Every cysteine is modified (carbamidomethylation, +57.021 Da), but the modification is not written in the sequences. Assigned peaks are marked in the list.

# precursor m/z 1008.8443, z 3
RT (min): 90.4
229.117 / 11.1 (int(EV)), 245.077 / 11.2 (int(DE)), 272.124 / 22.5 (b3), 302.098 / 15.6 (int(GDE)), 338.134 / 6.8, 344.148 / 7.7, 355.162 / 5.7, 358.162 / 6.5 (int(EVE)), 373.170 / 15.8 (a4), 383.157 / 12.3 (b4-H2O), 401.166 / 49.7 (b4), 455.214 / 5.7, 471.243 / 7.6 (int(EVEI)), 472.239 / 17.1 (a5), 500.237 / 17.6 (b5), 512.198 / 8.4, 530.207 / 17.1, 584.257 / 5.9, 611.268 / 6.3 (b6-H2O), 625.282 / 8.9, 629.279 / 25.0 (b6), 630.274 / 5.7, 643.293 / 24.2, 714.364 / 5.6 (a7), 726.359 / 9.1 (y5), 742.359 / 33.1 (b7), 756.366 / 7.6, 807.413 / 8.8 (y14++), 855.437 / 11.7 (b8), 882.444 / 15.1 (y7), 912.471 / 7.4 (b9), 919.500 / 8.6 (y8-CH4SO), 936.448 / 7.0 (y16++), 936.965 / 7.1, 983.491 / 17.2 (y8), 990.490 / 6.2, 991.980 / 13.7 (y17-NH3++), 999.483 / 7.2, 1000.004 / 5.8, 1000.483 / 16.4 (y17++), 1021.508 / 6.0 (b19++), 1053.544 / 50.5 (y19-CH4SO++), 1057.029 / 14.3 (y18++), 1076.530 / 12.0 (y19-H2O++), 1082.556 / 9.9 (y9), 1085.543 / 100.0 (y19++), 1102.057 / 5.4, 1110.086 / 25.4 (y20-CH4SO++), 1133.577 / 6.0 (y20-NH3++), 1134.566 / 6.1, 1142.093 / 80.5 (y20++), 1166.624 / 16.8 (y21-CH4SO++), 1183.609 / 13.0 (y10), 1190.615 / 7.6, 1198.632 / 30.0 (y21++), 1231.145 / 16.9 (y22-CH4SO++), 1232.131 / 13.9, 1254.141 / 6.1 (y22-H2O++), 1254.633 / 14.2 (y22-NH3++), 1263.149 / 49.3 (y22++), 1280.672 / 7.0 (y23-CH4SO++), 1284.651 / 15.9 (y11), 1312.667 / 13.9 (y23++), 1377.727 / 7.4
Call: VGDEVEIIGLQEENSKTTVTGVEM[Oxidation]FRK
Confidence in the match: 0.99
Mods: oxidation on M24
Formula: C129H214N34O47S
Calculated monoisotopic mass: 3023.5121 Da
Share of listed intensity explained: 83%
Bond coverage: 16 of 26
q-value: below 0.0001
Neutral mass: 3023.511 Da
Residues the ladder does not order: V1-D3, N14-K16, G21-V22, E23-K27

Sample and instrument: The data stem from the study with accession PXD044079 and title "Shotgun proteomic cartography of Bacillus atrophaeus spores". The sample material stems from Bacillus atrophaeus ATCC 9372. Experimental condition: strain: ATCC 9372; material: spores; extract: SDS-PAGE single band, trypsin digest. The proteins underwent trypsin digestion. Source instrument: Q Exactive HF.